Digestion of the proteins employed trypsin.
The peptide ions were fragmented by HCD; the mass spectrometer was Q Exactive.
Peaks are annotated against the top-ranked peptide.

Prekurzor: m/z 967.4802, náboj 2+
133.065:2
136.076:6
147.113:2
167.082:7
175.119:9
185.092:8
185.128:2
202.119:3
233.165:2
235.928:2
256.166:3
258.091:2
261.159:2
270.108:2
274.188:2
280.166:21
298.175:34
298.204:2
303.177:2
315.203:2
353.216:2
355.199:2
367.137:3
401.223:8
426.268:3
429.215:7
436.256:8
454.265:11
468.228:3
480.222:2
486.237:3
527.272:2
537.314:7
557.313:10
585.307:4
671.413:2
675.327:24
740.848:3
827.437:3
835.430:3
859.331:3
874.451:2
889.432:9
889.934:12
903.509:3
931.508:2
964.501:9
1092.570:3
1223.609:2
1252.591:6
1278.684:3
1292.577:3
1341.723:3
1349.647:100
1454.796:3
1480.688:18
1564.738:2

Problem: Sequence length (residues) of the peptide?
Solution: The peptide has 17 residues.

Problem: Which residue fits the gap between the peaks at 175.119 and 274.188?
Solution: That is a gap of 99.069, so it matches valine (V) (residue mass 99.068).

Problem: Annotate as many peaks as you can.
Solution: 175.119 = y1 +R, 274.188 = y2 +V, 964.501 = y8, 1092.570 = y9 +Q, 1252.591 = y10 +C[+57.0215], 1349.647 = y11 +P, 675.327 = y11^2, 1480.688 = y12 +M, 740.848 = y12^2, 889.432 = y15^2 +PSL, 454.265 = b5, 585.307 = b6 +M, 436.256 = b5-H2O, 426.268 = a5, 557.313 = a6, 167.082 = internal PS-H2O, 185.092 = internal PS, 258.091 = internal PC[+57.0215], 280.166 = internal PSL-H2O, 298.175 = internal PSL, 429.215 = internal PSLM, 889.934 = y15^2 isotope

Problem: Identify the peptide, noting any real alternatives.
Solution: GVPSLMPC[+57.0215]QGFC[+57.0215]LNVVR
Certainty: almost certain

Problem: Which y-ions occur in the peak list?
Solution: y1, y2, y8, y9, y10, y11, y12 and y15.

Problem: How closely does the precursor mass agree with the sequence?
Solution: The m/z calculates to 967.4759, so the error is +4.5 ppm.

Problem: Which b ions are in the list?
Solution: b5 and b6.